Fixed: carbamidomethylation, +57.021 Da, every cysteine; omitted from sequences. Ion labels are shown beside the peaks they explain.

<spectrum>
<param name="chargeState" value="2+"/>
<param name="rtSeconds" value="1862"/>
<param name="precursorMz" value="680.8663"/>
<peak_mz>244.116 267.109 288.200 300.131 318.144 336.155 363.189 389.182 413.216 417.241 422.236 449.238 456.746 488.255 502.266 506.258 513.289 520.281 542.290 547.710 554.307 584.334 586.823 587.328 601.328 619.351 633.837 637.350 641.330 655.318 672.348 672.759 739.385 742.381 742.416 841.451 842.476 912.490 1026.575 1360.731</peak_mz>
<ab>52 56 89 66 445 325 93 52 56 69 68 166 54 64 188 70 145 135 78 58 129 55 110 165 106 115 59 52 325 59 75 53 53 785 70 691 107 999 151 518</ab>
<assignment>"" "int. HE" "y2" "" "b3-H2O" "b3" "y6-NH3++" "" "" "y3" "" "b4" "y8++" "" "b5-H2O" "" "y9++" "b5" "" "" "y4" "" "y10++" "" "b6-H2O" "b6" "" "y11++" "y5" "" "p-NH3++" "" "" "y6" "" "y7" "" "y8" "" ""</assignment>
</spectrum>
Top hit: STFIAVTSHELR
Probability correct: 99%
Runners-up: none
Theoretical neutral mass: 1359.7147 Da
Bonds covered: 10 of 11
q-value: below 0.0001
Protein match: histidine kinase (CCNA_00969, A0A0H3C6W5)
Neutral mass: 1359.718 Da
Stretches of unproven order: L11-R12

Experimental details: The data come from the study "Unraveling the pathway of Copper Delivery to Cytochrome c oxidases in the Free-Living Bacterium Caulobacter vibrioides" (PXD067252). Sample source (organism): Caulobacter vibrioides NA1000. Digest: trypsin. Which instrument? timsTOF Pro.